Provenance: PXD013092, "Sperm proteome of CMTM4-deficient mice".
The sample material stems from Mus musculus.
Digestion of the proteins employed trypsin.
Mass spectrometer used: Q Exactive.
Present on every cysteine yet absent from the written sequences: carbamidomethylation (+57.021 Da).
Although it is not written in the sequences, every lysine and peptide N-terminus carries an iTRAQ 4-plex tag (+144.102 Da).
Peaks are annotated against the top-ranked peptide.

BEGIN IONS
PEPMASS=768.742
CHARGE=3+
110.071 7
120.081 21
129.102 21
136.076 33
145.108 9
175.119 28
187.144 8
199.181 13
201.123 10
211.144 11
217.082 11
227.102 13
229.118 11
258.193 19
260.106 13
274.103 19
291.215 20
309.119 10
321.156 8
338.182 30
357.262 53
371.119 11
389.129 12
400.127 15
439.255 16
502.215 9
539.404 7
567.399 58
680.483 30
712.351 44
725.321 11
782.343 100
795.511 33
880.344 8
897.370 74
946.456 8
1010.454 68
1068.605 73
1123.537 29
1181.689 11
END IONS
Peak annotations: y7 (782.34), y8 (897.37), b9 (1068.61), y9 (1010.45), b4 (567.40), b2 (357.26), immonium Y (136.08), b6 (795.51), y2 (338.18), b5 (680.48), y10 (1123.54), y1 (175.12), b1 (258.19), int. DTG (274.10), int. PLLD (439.26), int. DTGD (389.13), b10 (1181.69), y6 (725.32), int. PL (211.14), int. LD (229.12), int. DT (217.08), int. LD-CO (201.12), cleaved tag (145.11), y8-NH3 (880.34), y2-NH3 (321.16), a4 (539.40)
Plausible peptides:
* LVPLLDTGDIIIDGGNSEYR (99%)
Modifications: only the fixed ones; Formula: C99[13C]3H166N25[15N]O34; Calculated mass: 2303.2131 Da; Cleavages seen: 13 of 19; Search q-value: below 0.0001; From protein: 6-phosphogluconate dehydrogenase, decarboxylating (Pgd, Q9DCD0); Position in protein: 88-107; Residues whose order the peaks leave open: P3-L4, T7-D9, G15-E18